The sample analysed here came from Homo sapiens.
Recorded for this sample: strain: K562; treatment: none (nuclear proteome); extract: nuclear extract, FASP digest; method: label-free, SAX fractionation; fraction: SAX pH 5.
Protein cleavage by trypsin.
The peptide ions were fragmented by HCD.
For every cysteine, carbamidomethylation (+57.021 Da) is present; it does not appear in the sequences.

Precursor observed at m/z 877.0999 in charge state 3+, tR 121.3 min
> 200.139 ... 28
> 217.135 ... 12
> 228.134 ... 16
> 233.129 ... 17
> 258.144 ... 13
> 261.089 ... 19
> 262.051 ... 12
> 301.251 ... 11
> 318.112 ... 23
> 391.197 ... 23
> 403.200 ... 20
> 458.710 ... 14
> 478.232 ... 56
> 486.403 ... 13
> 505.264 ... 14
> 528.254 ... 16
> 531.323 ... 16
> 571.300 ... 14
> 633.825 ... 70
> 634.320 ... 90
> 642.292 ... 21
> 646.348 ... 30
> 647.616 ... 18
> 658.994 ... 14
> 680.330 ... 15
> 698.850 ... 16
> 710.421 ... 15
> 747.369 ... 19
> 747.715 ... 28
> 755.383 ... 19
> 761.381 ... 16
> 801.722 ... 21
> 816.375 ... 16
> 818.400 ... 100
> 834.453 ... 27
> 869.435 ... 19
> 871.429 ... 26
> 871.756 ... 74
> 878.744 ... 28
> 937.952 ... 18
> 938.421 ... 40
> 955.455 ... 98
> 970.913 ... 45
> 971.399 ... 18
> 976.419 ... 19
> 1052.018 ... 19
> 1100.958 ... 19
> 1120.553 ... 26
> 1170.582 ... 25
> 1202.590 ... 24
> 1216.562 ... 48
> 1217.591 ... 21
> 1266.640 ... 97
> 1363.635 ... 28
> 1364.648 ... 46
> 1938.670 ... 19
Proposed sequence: NLYHNLCTSLFPTIHGN[+0.9840]DEVKR
How sure: 99%
Modifications: deamidation on N17; Molecular formula: C115H177N33O36S; Monoisotopic mass: 2628.2755 Da; Intensity explained: 53%; Protein match: DNA replication licensing factor MCM6 (MCM6, Q14566); Organism: Homo sapiens
What each peak is: a2 at 200.139, b2 at 228.134, b3 at 391.197, y8^2 at 478.232, b4 at 528.254, y4 at 531.323, y11^2 at 633.825, b5 at 642.292, y5 at 646.348, y12-17^2 at 698.850, b6 at 755.383, y6 at 761.381, y7 at 818.400, precursor-17^3 at 871.429, precursor-17^3+i at 871.756, y16^2 at 937.952, y8-17 at 938.421, y8 at 955.455, b10 at 1216.562, y11 at 1266.640, b11 at 1363.635